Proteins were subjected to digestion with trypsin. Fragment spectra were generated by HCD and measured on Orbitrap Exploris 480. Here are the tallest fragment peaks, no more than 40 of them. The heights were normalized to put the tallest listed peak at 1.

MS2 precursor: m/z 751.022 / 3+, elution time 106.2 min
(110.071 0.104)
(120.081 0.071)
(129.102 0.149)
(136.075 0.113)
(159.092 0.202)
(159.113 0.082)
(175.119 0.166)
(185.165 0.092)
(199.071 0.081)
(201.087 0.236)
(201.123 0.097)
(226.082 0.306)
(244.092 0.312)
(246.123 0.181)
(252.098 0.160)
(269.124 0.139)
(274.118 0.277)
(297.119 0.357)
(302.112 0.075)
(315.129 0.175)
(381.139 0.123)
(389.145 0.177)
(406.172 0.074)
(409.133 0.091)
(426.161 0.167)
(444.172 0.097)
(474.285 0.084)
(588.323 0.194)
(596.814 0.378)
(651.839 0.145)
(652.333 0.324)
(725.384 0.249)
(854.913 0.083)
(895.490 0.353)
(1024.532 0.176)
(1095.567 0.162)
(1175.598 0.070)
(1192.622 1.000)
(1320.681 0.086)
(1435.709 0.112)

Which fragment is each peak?
1192.622: y10, 596.814: y10²⁺, 297.119: b3-H2O, 895.490: y7, 652.333: y11-NH3²⁺, 244.092: b2, 226.082: b2-H2O, 274.118: internal-SW, 725.384: y5, 201.087: internal-AE, 159.092: imm(W), 588.323: y4, 246.123: internal-SW-CO, 389.145: internal-SWD, 1024.532: y8, 315.129: b3, 426.161: b4-H2O, 175.119: y1, 1095.567: y9, 651.839: y11-H2O²⁺, 1435.709: y12, 110.071: imm(H), 444.172: b4, 1320.681: y11, 474.285: y3, 854.913: y14²⁺, 302.112: internal-WD, 1175.598: y10-NH3

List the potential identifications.
ENAEVSWDQPAEGLHNWIR [99%]

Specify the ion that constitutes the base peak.
That's y10 at m/z 1192.622, in other words the last 10 residues (PAEGLHNWIR), charge 1+.

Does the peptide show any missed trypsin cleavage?
No, none.